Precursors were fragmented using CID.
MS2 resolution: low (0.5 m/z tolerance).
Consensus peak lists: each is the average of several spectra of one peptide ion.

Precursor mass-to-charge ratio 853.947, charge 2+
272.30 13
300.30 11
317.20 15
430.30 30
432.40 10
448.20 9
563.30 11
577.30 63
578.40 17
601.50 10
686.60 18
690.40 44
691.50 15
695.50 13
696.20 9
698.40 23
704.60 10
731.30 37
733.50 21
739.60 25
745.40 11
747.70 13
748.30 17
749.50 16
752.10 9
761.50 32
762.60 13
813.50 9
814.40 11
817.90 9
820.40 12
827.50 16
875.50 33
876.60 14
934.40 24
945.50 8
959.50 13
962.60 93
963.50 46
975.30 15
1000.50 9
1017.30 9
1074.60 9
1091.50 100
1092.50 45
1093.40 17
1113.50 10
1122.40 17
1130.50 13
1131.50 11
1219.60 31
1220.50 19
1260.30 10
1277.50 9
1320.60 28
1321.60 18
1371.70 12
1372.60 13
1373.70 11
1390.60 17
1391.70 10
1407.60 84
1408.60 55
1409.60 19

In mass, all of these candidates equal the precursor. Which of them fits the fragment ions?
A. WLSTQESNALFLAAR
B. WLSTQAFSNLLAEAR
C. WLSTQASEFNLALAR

A, i.e. WLSTQESNALFLAAR. Series b and y, matched ions: 18 for A, 6 for B and 8 for C.

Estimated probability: 0.99
Fragment assignments:
y10	1091.50
y9	962.60
y13	1407.60
y5	577.30
y13 isotope	1408.60
y9 isotope	963.50
y10 isotope	1092.50
y6	690.40
y8	875.50
y7	761.50
y11	1219.60
y4	430.30
y12	1320.60
y11 isotope	1220.50
y12 isotope	1321.60
y5 isotope	578.40
b12	1390.60
y3	317.20
y6 isotope	691.50
y8 isotope	876.60
b12-H2O	1372.60
b10	1130.50
a2	272.30
y7 isotope	762.60
b7-H2O	814.40
b10 isotope	1131.50
b6	745.40
b12-H2O isotope	1373.70
b2	300.30
b10-NH3	1113.50
b12 isotope	1391.70
y13++	704.60
b9-NH3	1000.50
b11	1277.50
b9	1017.30
y10-NH3	1074.60
y9-NH3	945.50